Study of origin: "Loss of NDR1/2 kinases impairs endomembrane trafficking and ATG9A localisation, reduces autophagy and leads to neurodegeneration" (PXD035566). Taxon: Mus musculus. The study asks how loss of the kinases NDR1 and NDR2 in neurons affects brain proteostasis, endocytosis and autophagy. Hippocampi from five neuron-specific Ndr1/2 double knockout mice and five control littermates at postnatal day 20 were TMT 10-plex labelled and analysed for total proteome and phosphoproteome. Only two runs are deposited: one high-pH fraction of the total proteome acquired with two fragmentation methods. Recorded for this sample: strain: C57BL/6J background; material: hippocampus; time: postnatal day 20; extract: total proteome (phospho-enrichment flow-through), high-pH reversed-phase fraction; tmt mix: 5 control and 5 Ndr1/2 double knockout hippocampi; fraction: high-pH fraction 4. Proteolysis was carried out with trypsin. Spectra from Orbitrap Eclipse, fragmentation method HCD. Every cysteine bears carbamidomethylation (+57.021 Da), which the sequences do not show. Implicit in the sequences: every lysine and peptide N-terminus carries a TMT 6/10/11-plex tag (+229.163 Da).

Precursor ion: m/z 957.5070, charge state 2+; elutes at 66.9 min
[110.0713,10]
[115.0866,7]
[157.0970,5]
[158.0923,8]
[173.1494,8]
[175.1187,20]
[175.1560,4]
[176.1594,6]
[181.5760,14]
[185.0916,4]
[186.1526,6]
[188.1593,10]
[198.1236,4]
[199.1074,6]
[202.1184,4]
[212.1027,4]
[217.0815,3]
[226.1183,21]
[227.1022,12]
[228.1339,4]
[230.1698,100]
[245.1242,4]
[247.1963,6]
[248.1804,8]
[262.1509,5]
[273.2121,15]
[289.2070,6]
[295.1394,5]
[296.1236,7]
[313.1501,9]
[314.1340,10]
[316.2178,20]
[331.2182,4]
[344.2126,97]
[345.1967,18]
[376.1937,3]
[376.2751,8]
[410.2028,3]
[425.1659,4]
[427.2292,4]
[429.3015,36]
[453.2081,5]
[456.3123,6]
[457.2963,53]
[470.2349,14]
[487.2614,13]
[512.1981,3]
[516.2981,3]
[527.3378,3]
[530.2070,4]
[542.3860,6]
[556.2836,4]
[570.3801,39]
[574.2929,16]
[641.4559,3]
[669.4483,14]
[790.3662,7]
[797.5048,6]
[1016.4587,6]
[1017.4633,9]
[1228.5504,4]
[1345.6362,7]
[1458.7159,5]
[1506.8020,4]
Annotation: y1 175.1187, y2 262.1509, y4 487.2614, y5 574.2929, y7 790.3662, y9 1016.4587, b1 344.2126, b2 457.2963, b3 570.3801, b4 669.4483, b5 797.5048, y1-NH3 158.0923, y2-NH3 245.1242, y4-NH3 470.2349, y5-H2O 556.2836, y11-NH3 1228.5504, b12-H2O 1506.8020, a1 316.2178, a2 429.3015, a3 542.3860, a4 641.4559, internal SP-CO 157.0970, internal SP 185.0916, internal PQ-CO 198.1236, internal TP 199.1074, internal ES 217.0815, internal PQ 226.1183, internal PE 227.1022, internal VQ 228.1339, internal SPQ-H2O 295.1394, internal PES-H2O 296.1236, internal SPQ 313.1501, internal PES 314.1340, internal PESES 530.2070, cleaved tag 230.1698
Best candidate: NILVQTPESESPQSR
Certainty: very strong
Elemental formula: C78[13C]4H137N22[15N]O29
Bond coverage: 11 of 14
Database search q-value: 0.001
Protein's organism: Mus musculus